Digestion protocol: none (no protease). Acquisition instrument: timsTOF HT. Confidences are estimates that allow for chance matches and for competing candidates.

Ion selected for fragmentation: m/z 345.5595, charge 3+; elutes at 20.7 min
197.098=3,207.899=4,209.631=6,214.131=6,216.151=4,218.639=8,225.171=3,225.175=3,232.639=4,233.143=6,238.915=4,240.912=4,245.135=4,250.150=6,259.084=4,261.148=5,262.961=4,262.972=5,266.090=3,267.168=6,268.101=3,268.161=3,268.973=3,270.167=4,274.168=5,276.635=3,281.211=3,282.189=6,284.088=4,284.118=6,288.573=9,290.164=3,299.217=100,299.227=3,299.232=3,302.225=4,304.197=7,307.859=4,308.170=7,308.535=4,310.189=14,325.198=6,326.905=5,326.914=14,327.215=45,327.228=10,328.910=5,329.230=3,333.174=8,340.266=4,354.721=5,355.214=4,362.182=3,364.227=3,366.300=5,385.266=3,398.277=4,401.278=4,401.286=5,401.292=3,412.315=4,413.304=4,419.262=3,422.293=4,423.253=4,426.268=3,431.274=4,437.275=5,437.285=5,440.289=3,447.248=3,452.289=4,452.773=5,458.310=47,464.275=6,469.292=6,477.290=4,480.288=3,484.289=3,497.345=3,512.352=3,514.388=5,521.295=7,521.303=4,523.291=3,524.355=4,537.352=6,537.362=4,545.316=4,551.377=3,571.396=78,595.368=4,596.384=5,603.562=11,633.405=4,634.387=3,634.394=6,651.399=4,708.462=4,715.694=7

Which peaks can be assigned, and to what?
y3 (401.286); y5 (571.396); y6 (708.462); b2 (214.131); b3 (327.215); b4 (464.275); b4(2+) (232.639); b5 (521.295); b5(2+) (261.148); b6 (634.387); b8(2+) (452.289); y4-NH3 (497.345); y8-NH3(2+) (431.274); b3-NH3 (310.189); b4-NH3 (447.248); a3 (299.217)

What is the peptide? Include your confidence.
RGLHGIRLL
Probability correct: 99%

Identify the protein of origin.
Methylated-DNA--protein-cysteine methyltransferase (Mgmt, P26187), residues 26 to 34.

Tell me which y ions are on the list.
y3, y5 and y6.

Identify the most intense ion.
m/z 299.217, ion a3, the first 3 residues (RGL), charge 1+, minus CO.